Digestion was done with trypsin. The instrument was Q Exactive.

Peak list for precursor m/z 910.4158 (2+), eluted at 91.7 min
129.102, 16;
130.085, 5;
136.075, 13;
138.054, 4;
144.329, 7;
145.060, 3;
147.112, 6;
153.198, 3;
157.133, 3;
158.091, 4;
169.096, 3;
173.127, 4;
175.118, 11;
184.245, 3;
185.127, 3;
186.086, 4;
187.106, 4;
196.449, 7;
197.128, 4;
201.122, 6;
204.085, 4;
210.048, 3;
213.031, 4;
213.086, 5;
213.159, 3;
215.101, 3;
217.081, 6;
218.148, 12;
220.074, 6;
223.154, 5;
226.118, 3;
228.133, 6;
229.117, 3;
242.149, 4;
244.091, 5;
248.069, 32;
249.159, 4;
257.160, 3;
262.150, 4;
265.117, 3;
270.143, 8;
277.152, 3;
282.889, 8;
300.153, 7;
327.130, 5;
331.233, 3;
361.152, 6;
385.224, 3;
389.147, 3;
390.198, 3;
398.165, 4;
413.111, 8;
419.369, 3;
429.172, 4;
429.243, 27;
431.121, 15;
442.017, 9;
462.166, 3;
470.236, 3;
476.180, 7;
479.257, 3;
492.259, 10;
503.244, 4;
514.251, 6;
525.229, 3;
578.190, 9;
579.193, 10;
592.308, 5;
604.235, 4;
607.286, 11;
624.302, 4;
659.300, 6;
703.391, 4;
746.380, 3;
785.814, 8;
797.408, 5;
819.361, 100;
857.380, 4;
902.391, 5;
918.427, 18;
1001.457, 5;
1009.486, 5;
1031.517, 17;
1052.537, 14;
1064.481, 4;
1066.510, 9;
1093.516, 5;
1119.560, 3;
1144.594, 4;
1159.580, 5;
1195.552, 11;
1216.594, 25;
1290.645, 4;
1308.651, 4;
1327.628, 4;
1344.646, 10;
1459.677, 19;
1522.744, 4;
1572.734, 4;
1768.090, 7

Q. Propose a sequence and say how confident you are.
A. SC(+57.02)IDQGQLVPDDVMSR (prob. 99%)

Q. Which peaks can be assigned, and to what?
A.
158.09: y1-NH3+
175.12: y1+
186.09: int QG
187.11: int DV-CO
197.13: int VP
201.12: int ID-CO
213.09: int PD
213.16: int LV
215.10: int DV
220.07: a2+
229.12: int ID
242.15: int QL
244.09: int DQ
248.07: b2+
262.15: y2+
361.15: b3+
389.15: int C(+57.02)ID
429.17: int DQGQ
476.18: b4+
492.26: y4+
604.24: b5+
607.29: y5+
819.36: y7+
902.39: b8+
918.43: y8+
1001.46: b9+
1031.52: y9+
1159.58: y10+
1195.55: b11-H2O+
1216.59: y11+
1327.63: y12-NH3+
1344.65: y12+
1459.68: y13+